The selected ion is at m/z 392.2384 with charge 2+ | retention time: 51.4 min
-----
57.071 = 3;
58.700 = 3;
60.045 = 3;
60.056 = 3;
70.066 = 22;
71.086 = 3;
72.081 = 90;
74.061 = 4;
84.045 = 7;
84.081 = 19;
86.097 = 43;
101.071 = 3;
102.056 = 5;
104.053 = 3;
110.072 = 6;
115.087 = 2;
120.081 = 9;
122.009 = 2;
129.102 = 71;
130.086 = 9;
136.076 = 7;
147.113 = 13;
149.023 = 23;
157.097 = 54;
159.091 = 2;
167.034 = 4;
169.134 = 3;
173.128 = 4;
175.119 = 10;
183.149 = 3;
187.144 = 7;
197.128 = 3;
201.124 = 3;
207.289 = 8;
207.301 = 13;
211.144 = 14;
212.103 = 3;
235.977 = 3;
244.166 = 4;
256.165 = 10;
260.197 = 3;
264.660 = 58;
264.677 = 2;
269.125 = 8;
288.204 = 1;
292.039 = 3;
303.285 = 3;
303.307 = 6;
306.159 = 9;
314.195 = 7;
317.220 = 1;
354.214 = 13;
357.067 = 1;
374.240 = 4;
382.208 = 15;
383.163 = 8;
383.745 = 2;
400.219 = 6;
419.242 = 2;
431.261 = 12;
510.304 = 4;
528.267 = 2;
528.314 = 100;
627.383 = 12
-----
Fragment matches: 147.113 = y1, 260.197 = y2, 317.220 = y3, 374.240 = y4, 431.261 = y5, 528.314 = y6, 264.660 = y6^2+, 627.383 = y7, 314.195 = y7^2+, 157.097 = b2, 256.165 = b3, 130.086 = y1-NH3, 129.102 = a2, 169.134 = VP-CO internal, 197.128 = VP internal, 212.103 = PGG internal, 269.125 = PGGG internal, 382.208 = PGGGL internal, 70.066 = immonium P, 72.081 = immonium V, 84.081 = immonium K-NH3, 86.097 = immonium L/I
Best candidate: GVVPGGGLK, probability 99%
Chemical formula: C35H62N10O10
Monoisotopic mass: 782.4650 Da
Precursor error: -3.6 ppm
Matched intensity: 72%
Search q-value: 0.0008
Observed mass: 782.462 Da
Residues whose order the peaks leave open: G1-V2

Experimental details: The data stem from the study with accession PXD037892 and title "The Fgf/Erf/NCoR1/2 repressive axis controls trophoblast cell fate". The sample originates from Mus musculus. Recorded for this sample: strain: TSGFP trophoblast stem cell line; material: trophoblast stem cells; genotype: Tbl1x-3xFlag overexpression; treatment: PD0325901; dose: 3 µM; extract: anti-FLAG co-immunoprecipitation of nuclear extract, on-bead digest; method: Q Exactive HF. Enzymatic digestion was performed using trypsin. The data were collected using HCD fragmentation.